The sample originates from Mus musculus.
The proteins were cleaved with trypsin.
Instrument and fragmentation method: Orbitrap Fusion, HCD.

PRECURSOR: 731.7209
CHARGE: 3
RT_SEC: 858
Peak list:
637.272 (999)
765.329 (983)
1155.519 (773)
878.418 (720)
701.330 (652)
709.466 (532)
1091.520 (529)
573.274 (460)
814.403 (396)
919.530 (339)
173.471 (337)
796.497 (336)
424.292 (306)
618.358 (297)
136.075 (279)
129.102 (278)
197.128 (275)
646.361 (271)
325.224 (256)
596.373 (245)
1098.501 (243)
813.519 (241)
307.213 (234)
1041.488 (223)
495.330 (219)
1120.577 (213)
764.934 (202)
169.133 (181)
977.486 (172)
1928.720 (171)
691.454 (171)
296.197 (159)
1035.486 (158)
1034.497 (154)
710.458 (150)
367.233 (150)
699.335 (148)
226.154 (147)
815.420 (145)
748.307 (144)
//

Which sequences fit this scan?
KPVVATISK[GG]GGYLQGNM[Oxidation]SGR (confidence 99%)

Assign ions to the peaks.
136.075 imm. Y, 169.133 int(PV-CO), 197.128 int(PV), 226.154 b2, 296.197 int(PVV), 307.213 b3-H2O, 325.224 b3, 367.233 int(PVVA), 424.292 b4, 495.330 b5, 573.274 y6-CH4SO, 596.373 b6, 637.272 y6, 691.454 b7-H2O, 699.335 y12^2, 701.330 y7-CH4SO, 709.466 b7, 748.307 y7-NH3, 765.329 y7, 796.497 b8, 878.418 y8, 977.486 y9-CH4SO, 1034.497 y10-CH4SO, 1041.488 y9, 1091.520 y11-CH4SO, 1098.501 y10, 1155.519 y11

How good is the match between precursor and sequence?
From the calculated m/z, 731.7197, an error of +1.7 ppm follows.

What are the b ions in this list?
b2, b3, b4, b5, b6, b7 and b8.

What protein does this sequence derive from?
Cystine/glutamate transporter (Slc7a11, Q9WTR6), residues 4 to 23.